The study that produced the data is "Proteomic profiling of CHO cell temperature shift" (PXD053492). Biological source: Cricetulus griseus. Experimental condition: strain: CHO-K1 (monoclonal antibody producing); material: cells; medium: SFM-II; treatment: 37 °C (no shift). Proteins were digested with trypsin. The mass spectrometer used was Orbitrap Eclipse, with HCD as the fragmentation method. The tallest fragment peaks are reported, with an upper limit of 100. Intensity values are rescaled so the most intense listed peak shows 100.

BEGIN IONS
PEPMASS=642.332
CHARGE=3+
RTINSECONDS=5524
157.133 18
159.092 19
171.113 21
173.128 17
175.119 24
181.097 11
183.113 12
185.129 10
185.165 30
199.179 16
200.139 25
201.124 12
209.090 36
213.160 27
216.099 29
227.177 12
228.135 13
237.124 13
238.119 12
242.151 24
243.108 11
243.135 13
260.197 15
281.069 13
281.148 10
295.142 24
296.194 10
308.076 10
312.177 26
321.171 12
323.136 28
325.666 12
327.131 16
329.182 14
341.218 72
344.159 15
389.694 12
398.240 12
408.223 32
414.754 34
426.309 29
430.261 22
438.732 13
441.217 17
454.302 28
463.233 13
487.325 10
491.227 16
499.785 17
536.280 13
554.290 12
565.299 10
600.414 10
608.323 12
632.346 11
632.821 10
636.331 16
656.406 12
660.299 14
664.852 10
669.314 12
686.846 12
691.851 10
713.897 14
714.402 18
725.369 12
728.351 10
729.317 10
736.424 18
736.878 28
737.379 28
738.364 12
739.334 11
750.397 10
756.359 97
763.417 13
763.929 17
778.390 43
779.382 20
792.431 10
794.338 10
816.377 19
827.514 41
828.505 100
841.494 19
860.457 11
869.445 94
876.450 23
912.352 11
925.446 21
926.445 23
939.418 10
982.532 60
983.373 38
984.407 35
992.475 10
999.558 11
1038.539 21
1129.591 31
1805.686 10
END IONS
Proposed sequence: QPGGITNQFLLDSLEHR
Match probability: 0.99
Not ruled out: none in contention
Elemental formula: C84H133N25O27; Bonds covered: 10 of 16; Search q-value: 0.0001; Residues the ladder does not order: Q1-I5, N7-Q8, S13-L14
Explained peaks: 756.359 y6, 869.445 y7, 982.532 y8, 778.390 b8-H2O, 209.090 b2-NH3, 1129.591 y9, 323.136 b4-NH3, 736.878 y12^2+, 737.379 y12^2+ M+1, 312.177 y2, 175.119 y1, 926.445 b9-NH3, 1038.539 b10-H2O, 925.446 b9-H2O, 441.217 y3, 491.227 internal-TNQF, 636.331 parent-H2O^3+, 329.182 internal-ITN, 536.280 b6-H2O, 228.135 internal-GGI, 321.171 y5^2+, 738.364 y6-H2O, 554.290 b6, 739.334 y6-NH3, 565.299 y9^2+, 728.351 y12-NH3^2+